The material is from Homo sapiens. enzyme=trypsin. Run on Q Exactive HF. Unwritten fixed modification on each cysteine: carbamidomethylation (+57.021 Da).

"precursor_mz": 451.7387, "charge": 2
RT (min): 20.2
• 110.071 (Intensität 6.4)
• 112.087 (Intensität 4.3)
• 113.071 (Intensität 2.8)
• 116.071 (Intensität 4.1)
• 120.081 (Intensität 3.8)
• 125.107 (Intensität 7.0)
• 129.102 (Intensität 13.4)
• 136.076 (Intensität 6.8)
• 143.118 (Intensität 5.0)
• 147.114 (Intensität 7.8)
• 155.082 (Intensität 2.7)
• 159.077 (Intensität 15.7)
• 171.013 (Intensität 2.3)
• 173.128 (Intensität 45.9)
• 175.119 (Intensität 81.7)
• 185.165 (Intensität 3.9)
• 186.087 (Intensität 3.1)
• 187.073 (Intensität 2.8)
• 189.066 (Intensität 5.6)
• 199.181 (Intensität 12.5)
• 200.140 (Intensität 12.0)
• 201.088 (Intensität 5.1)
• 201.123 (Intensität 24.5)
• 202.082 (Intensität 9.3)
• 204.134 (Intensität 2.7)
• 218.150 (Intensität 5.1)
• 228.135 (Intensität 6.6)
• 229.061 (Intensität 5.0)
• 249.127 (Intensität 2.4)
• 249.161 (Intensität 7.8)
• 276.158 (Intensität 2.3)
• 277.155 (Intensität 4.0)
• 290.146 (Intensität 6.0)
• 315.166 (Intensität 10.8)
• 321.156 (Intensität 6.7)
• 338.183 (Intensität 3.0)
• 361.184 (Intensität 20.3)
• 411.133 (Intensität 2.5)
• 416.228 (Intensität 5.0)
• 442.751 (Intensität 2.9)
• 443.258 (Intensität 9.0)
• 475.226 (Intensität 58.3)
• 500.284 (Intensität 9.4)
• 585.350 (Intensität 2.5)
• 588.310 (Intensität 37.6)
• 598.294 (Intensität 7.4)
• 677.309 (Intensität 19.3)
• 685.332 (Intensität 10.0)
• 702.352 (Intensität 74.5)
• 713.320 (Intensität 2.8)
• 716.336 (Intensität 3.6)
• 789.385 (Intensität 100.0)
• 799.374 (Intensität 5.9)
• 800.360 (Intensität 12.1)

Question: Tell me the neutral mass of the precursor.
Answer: The calculation (m/z − 1.00728) × 2 returns 901.463 Da.

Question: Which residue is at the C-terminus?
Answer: Arginine, R.

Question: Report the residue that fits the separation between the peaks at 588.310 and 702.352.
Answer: gap=114.042; residue=asparagine (N); residue mass=114.043

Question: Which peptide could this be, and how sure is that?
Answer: LSNLNADR
Probability: 0.99
Next best: none close

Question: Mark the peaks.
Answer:
mz,ion
175.119,y1+
290.146,y2+
361.184,y3+
475.226,y4+
588.310,y5+
702.352,y6+
789.385,y7+
201.123,b2+
315.166,b3+
685.332,y6-NH3+
173.128,a2+
159.077,internal-AD-CO
186.087,internal-NA
187.073,internal-AD
200.140,internal-NL-CO
202.082,internal-SN
228.135,internal-NL
112.087,imm R-NH3